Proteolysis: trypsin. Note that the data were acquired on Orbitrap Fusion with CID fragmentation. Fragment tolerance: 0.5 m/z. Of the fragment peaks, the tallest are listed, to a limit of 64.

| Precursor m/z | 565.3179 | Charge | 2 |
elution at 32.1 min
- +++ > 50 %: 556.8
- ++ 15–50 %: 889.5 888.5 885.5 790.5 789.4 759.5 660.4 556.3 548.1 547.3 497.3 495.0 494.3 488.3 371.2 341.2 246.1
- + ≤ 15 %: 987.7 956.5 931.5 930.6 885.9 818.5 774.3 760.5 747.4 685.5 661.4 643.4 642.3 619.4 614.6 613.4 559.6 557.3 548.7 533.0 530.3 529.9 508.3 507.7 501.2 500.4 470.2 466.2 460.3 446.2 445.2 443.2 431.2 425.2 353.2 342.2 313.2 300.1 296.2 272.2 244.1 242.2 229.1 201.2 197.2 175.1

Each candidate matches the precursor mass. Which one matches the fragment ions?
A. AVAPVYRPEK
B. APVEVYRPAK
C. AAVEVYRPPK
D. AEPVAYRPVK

AAVEVYRPPK, labeled C.

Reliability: very strong
Fragment annotation: 556.8 [precursor-H2O^2], 660.4 [y5], 759.5 [y6], 494.3 [y8^2], 888.5 [y7], 789.4 [b7], 341.2 [y3], 371.2 [b4], 497.3 [y4], 889.5 [y7 iso1], 790.5 [b7 iso1], 661.4 [y5 iso1], 242.2 [b3], 470.2 [b5], 529.9 [y9^2], 760.5 [y6 iso1], 353.2 [b4-H2O], 643.4 [y5-NH3], 987.7 [y8], 244.1 [y2]